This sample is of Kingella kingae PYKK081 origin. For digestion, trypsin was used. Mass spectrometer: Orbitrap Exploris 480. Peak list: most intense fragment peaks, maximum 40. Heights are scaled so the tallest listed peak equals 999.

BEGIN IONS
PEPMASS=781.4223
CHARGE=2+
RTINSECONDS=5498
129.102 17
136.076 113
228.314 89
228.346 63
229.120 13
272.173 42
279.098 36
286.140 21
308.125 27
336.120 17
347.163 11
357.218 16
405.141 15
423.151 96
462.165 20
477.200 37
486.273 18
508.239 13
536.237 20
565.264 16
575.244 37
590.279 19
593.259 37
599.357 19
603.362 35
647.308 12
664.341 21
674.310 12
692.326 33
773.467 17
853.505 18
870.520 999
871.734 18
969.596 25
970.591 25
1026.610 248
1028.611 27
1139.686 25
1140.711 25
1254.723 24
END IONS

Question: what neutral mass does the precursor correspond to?
Take the m/z, subtract 1.00728, multiply what remains by 2, and you get 1560.830 Da.

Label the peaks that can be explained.
y8+ = 870.520; y10+ = 1026.610; imm Y = 136.076; b4+ = 423.151; y2+ = 272.173; b6+ = 593.259; b6-H2O+ = 575.244; internal-YD = 279.098; y5+ = 603.362; b7+ = 692.326; b3+ = 308.125; y9+ iso1 = 970.591; y9+ = 969.596; y11+ = 1139.686; y12+ = 1254.723; internal-DLG = 286.140; b5+ = 536.237; internal-PGIAFL = 599.357; internal-PGIAF = 486.273; y7+ = 773.467; internal-GYD = 336.120; a6+ = 565.264; b4-H2O+ = 405.141; a5+ = 508.239; internal-DL = 229.120; b7-H2O+ = 674.310

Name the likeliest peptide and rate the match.
SGYDLGVPGIAFLPR (confidence 0.99)